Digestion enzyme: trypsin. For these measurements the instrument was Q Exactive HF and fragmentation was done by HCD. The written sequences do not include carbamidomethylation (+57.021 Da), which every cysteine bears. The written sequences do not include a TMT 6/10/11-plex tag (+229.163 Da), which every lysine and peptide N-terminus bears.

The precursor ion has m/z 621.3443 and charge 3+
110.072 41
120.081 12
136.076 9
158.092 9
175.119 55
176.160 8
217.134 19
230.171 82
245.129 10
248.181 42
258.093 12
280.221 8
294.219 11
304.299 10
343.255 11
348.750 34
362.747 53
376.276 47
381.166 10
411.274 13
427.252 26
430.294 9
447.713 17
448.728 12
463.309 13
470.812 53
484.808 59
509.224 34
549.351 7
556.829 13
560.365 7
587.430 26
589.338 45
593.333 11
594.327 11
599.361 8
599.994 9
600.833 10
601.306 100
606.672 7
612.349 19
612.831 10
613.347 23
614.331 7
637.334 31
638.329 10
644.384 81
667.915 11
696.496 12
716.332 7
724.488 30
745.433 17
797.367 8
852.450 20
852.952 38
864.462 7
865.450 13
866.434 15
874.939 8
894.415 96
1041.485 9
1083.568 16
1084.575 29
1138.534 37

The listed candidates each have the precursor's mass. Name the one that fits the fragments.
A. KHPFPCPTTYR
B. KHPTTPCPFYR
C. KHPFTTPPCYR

Best fit: A
The b and y ions that match come to 14 for A, 8 for B and 11 for C.

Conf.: 99%
Peak identities: 110.072: imm(H); 120.081: imm(F); 136.076: imm(Y); 158.092: y(1)-NH3; 175.119: y(1); 230.171: tag ion; 294.219: b(1)^2; 362.747: b(2)^2; 411.274: b(3)^2; 447.713: y(7)^2; 484.808: b(4)^2; 587.430: b(1); 613.347: b(6)^2; 637.334: y(5); 696.496: a(2); 724.488: b(2); 797.367: y(6); 894.415: y(7); 1041.485: y(8); 1138.534: y(9)